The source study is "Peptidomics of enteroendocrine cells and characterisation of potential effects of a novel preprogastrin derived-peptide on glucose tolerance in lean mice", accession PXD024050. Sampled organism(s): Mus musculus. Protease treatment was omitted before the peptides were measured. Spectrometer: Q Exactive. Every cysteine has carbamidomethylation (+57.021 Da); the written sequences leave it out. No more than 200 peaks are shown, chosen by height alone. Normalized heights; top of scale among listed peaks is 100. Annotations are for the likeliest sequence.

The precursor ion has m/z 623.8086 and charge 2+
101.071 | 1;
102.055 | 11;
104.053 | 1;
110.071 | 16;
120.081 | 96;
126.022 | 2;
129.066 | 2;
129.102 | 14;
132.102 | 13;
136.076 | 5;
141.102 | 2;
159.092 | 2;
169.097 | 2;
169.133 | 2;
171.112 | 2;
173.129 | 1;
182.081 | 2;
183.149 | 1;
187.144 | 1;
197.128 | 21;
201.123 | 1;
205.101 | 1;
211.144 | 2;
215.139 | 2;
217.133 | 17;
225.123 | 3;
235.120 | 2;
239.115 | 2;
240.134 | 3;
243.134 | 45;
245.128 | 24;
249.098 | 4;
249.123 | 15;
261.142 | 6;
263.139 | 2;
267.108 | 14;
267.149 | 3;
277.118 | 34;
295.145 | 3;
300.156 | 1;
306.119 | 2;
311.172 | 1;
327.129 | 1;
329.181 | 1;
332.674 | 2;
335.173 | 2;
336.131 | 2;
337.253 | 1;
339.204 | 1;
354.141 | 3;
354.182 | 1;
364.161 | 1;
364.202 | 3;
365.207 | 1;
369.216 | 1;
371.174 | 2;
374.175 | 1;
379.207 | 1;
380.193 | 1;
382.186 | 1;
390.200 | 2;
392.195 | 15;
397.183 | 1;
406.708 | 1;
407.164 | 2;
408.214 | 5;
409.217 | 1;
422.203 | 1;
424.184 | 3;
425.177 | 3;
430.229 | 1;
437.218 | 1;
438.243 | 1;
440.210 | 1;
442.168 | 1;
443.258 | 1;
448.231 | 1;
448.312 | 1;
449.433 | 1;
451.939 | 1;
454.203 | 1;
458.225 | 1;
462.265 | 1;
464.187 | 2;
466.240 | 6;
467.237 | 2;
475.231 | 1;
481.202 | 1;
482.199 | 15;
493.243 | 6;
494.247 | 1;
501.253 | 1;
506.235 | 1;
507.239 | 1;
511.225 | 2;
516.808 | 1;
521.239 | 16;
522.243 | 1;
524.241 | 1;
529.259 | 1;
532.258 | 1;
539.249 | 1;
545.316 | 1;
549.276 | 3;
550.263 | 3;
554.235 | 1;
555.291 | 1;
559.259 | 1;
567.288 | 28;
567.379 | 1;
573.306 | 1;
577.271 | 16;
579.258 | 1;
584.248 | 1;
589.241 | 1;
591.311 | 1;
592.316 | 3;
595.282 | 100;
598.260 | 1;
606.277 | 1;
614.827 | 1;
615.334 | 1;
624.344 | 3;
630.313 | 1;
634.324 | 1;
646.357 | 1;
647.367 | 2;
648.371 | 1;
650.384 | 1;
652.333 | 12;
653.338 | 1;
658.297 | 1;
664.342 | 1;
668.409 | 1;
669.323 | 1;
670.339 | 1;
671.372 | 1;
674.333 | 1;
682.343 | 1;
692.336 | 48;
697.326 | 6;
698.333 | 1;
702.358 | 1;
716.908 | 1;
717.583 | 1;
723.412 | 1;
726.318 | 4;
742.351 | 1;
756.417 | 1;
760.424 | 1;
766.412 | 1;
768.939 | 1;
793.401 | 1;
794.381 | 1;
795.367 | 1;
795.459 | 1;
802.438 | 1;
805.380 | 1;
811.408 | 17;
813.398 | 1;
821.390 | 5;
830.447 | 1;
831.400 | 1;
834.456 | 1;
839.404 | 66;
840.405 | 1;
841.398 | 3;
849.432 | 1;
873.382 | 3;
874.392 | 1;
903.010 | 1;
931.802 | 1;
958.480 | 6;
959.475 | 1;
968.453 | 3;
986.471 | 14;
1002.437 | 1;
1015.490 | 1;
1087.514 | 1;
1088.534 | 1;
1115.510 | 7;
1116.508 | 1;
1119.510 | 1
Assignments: [(132.102, "y1"), (261.142, "y2"), (408.214, "y3"), (652.333, "y5"), (267.108, "b2"), (354.141, "b3"), (425.177, "b4"), (482.199, "b5"), (595.282, "b6"), (692.336, "b7"), (839.404, "b8"), (986.471, "b9"), (1115.510, "b10"), (243.134, "y2-H2O"), (390.200, "y3-H2O"), (634.324, "y5-H2O"), (249.098, "b2-H2O"), (336.131, "b3-H2O"), (407.164, "b4-H2O"), (464.187, "b5-H2O"), (577.271, "b6-H2O"), (821.390, "b8-H2O"), (968.453, "b9-H2O"), (239.115, "a2"), (397.183, "a4"), (454.203, "a5"), (567.288, "a6"), (664.342, "a7"), (811.408, "a8"), (958.480, "a9"), (1087.514, "a10"), (101.071, "internal AG-CO"), (129.066, "internal AG"), (171.112, "internal GL"), (183.149, "internal LP-CO"), (211.144, "internal LP"), (217.133, "internal PF-CO"), (245.128, "internal PF"), (249.123, "internal FE-CO"), (267.149, "internal FF-CO"), (277.118, "internal FE"), (295.145, "internal FF"), (329.181, "internal SAGL"), (339.204, "internal AGLP"), (392.195, "internal PFF"), (424.184, "internal FFE"), (521.239, "internal PFFE"), (102.055, "E immonium"), (110.071, "H immonium"), (120.081, "F immonium"), (409.217, "y3 isotope"), (522.243, "internal PFFE isotope"), (653.338, "y5 isotope"), (840.405, "b8 isotope"), (959.475, "a9 isotope"), (1116.508, "b10 isotope")]
Sequence: HESAGLPFFEI
Assignment confidence: 99%
Modifications: none
Molecular formula: C59H83N13O17
Calculated monoisotopic mass: 1245.6030 Da
Mass error: -0.3 ppm
Matched intensity: 79%
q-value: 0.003